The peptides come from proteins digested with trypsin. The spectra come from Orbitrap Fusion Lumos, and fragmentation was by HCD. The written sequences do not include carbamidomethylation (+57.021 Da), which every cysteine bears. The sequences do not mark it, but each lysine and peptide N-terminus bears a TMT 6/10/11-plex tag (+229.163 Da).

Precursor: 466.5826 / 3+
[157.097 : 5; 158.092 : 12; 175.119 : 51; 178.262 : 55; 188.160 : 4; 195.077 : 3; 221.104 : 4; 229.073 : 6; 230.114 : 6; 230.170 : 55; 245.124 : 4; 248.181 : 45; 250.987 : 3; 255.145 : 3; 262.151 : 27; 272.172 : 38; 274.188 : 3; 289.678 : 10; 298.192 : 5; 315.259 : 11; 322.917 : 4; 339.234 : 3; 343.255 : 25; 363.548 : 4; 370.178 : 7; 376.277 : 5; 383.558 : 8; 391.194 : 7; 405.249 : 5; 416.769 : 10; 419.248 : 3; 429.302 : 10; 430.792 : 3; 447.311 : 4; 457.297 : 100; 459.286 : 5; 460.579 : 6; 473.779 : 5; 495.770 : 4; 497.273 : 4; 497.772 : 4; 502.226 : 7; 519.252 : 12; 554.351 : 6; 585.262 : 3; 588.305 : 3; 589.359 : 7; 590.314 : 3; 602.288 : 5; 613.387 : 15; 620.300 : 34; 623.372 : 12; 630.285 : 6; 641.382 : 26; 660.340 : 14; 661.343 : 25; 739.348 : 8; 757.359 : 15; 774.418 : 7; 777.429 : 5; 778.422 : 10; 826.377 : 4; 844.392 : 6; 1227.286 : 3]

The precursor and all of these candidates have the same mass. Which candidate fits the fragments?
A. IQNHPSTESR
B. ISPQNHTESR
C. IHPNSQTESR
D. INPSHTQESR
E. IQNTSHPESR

D: INPSHTQESR. Compare the matched b and y ions: 4 for A, 4 for B, 5 for C, 11 for D and 4 for E.

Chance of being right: 99%
Matched peaks: b2 457.30, tag ion 230.17, y1 175.12, y5 620.30, y2 262.15, b4 641.38, b1 343.26, y6 757.36, a4 613.39, y4 519.25, b4-H2O 623.37, y1-NH3 158.09, a1 315.26, a2 429.30, y6-H2O 739.35, y4-NH3 502.23, y3 391.19, y6-H2O++ 370.18, parent-H2O+++ 460.58, b3 554.35, y7 844.39, TQ internal 230.11, y5-H2O 602.29, y2-NH3 245.12, y7-H2O 826.38